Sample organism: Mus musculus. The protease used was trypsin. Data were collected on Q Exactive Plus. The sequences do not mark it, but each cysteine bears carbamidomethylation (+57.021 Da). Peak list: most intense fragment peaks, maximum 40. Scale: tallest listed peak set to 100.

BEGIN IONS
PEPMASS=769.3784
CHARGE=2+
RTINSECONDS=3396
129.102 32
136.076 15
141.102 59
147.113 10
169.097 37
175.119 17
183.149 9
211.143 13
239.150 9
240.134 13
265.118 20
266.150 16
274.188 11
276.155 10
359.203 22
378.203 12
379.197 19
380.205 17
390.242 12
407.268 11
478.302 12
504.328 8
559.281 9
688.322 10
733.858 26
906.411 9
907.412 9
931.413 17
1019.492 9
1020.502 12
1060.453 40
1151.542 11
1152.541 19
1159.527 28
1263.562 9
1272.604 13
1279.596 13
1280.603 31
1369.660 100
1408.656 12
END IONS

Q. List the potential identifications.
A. APPLVENEEAEPSR (99%)

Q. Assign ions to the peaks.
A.
* 141.102 = a2
* 169.097 = b2
* 175.119 = y1
* 183.149 = internal PL-28
* 211.143 = internal PL
* 266.150 = b3
* 359.203 = y3
* 407.268 = internal PPLV
* 478.302 = b5
* 559.281 = y5
* 688.322 = y6
* 733.858 = y13(2+)
* 931.413 = y8
* 1060.453 = y9
* 1159.527 = y10
* 1272.604 = y11
* 1369.660 = y12

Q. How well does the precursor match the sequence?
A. Error +0.2 ppm vs. calculated m/z 769.3783.

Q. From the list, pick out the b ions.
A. b2, b3 and b5.

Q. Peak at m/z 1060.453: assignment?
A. Ion y9 is the peak at m/z 1060.453: the last 9 residues (ENEEAEPSR), charge 1+.

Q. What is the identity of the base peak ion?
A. m/z 1369.660 represents y12, namely the last 12 residues (PLVENEEAEPSR), charge 1+.